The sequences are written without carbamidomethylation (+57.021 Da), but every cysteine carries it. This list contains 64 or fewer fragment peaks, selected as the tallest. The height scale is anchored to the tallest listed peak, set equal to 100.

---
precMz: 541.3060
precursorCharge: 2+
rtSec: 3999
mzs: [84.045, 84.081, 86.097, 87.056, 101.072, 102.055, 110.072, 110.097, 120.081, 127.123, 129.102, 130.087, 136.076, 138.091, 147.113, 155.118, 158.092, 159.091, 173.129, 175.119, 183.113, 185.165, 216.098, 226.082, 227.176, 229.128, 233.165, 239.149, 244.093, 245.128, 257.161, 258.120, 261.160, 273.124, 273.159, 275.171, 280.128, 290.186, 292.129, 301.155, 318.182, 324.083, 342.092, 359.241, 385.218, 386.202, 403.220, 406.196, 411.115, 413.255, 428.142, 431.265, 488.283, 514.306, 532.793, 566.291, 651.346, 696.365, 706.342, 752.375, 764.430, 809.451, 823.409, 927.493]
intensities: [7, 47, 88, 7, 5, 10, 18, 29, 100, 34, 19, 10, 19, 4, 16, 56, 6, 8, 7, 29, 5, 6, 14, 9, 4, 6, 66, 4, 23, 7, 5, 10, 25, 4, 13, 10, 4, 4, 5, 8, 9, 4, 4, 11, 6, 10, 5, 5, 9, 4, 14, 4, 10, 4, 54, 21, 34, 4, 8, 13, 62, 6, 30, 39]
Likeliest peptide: (+26)-KYLYEIAR
Confidence in the match: 0.90
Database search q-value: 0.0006; Precursor neutral mass: 1080.597 Da
Fragment matches:
m/z 84.045: immonium E-H2O
m/z 84.081: immonium K-NH3
m/z 86.097: immonium L/I
m/z 102.055: immonium E
m/z 127.123: a1
m/z 136.076: immonium Y
m/z 155.118: b1
m/z 158.092: y1-NH3
m/z 175.119: y1
m/z 229.128: y2-NH3
m/z 290.186: a2
m/z 301.155: b2-NH3
m/z 318.182: b2
m/z 359.241: y3
m/z 406.196: internal LYE
m/z 413.255: b3-H2O
m/z 431.265: b3
m/z 488.283: y4
m/z 532.793: parent-NH3 2+
m/z 651.346: y5
m/z 706.342: b5-NH3
m/z 764.430: y6
m/z 927.493: y7

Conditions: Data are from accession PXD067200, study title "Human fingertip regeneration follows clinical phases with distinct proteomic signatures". Sample species: Homo sapiens. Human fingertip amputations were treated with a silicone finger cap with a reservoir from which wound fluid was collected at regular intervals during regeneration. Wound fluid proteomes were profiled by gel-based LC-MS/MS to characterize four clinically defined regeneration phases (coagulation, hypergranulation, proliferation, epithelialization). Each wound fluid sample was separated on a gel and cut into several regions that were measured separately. Conditions of this sample: material: wound fluid; clinical group: fingertip amputation wound; treatment: silicone finger cap. The enzyme used for digestion was trypsin. Note that the instrument was Q Exactive HF.